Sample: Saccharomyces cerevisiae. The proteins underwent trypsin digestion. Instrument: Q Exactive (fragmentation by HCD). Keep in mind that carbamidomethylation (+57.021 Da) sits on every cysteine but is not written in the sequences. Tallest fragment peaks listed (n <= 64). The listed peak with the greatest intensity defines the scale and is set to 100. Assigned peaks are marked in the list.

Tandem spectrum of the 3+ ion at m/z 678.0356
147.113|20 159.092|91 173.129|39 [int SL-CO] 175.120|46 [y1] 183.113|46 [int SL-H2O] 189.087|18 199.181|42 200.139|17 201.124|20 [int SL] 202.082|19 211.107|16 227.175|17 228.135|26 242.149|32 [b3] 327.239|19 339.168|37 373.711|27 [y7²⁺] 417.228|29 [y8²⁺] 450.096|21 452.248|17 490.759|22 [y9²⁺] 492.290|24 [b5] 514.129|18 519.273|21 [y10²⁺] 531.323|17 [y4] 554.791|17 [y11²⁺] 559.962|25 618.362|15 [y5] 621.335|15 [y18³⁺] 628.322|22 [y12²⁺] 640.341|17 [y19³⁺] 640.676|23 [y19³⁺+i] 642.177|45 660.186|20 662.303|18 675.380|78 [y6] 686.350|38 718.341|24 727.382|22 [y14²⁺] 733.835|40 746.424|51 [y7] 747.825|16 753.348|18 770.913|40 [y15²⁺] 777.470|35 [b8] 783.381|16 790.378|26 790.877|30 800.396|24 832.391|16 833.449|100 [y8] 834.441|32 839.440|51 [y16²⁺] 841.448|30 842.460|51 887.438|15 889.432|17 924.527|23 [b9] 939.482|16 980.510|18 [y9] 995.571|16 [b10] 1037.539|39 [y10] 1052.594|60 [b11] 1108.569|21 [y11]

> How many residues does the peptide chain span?
20 residues long.

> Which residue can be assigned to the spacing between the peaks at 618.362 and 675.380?
The spacing comes out at 57.018. That corresponds to glycine (G), residue mass 57.021.

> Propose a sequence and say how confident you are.
#1 IGAIHSVVFAGFSAGSLKDR, probability 99%